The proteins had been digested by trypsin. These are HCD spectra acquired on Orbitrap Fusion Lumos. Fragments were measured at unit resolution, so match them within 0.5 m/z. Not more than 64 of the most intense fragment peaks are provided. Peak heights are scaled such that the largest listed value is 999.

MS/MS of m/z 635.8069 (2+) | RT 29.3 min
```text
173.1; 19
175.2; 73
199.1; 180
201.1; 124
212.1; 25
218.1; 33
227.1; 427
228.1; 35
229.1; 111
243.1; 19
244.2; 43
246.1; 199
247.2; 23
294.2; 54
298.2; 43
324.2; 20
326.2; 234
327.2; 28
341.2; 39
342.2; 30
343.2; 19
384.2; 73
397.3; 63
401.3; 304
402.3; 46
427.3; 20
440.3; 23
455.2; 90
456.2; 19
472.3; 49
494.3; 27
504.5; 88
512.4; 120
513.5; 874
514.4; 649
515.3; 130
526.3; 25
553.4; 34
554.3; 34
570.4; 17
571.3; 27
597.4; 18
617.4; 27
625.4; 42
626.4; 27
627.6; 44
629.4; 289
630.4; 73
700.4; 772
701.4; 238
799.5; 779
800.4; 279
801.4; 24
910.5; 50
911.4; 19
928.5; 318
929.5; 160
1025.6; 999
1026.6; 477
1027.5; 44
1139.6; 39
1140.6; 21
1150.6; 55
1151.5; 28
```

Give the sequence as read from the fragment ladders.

Taking the precursor at m/z 635.8069 with its charge of 2+, we get a neutral mass of 1269.599 Da.

The y series is read from the C-terminus and starts from water plus a proton (19.018):
y1 175.2: +156.2 = R
y3 401.3: +226.1 = maybe E + P, or L/I + L/I; order not shown
y5 629.4: +228.1 = maybe D + L/I, or E + V, or M + P, or N + N; order not shown
y6 700.4: +71.0 = A
y7 799.5: +99.1 = V
y8 928.5: +129.0 = E
y9 1025.6: +97.1 = P
y10 1139.6: +114.0 = N
Beyond the last y ion, up to the whole peptide (MH+): 131.0 = M

b ions, from the N-terminus, starting at a proton (1.007):
b2 246.1: +245.1 = maybe M + N; order not shown
b4 472.3: +226.2 = maybe E + P, or L/I + L/I; order not shown
b5 571.3: +99.0 = V

That gives MNPEVA<gap 228.1><gap 226.1>R; these steps do not settle the rest.

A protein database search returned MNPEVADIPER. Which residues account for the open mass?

228.1 = DI (calculated 228.111)
226.1 = PE (calculated 226.095)
Whole peptide: calculated 1269.602 Da, measured 1269.599.

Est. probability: 99%
Annotated peaks: 175.2 is y1+ | 401.3 is y3+ | 629.4 is y5+ | 700.4 is y6+ | 799.5 is y7+ | 928.5 is y8+ | 1025.6 is y9+ | 513.5 is y9++ | 1139.6 is y10+ | 246.1 is b2+ | 472.3 is b4+ | 571.3 is b5+ | 384.2 is y3-NH3+ | 910.5 is y8-H2O+ | 504.5 is y9-H2O++ | 229.1 is b2-NH3+ | 326.2 is b3-NH3+ | 455.2 is b4-NH3+ | 553.4 is b5-H2O+ | 554.3 is b5-NH3+ | 625.4 is b6-NH3+ | 218.1 is a2+ | 402.3 is y3+ 13C | 456.2 is b4-NH3+ 13C | 630.4 is y5+ 13C | 701.4 is y6+ 13C | 800.4 is y7+ 13C | 929.5 is y8+ 13C | 1026.6 is y9+ 13C | 1140.6 is y10+ 13C